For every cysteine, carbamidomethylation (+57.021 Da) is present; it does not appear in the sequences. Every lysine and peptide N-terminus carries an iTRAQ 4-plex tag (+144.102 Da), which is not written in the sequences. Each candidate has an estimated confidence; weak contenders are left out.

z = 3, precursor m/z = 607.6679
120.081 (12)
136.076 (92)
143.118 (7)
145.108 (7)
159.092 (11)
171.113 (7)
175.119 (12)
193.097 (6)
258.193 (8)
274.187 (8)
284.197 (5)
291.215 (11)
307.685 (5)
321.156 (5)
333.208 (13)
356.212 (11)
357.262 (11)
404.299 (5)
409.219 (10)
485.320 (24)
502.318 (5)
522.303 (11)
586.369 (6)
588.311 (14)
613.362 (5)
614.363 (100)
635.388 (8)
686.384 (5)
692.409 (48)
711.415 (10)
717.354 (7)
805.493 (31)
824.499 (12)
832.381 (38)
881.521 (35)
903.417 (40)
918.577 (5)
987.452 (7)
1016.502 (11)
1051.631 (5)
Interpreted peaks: y_1 +R 175.119, y_3 +AY 409.219, y_4 +L 522.303, y_5 +I 635.388, y_6 +G 692.409, y_7 +I 805.493, y_8 +I 918.577, b_5 588.311, b_6 +E 717.354, b_7 +D 832.381, b_8 +A 903.417, b_9 +I 1016.502, y_2-NH3 321.156, internal LG-CO 143.118, internal LG 171.113, internal IIG 284.197, Imm-Y 136.076, cleaved tag 145.108
ID: GLGTDEDAIIGILAYR
How sure: 0.99
Elemental formula: C78[13C]3H133N20[15N]O26
Theoretical neutral mass: 1819.9802 Da
Precursor error: +0.9 ppm
Share of listed intensity explained: 53%
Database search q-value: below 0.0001
Species: Mus musculus
Order not fixed by the main ion series: G1-D5, A14-Y15

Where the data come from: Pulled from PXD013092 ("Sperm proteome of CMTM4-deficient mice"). The sample material stems from Mus musculus. The sample: material: sperm; itraq mix: Cmtm4 knockout and wild type. The digest was prepared with trypsin. The instrument was Q Exactive.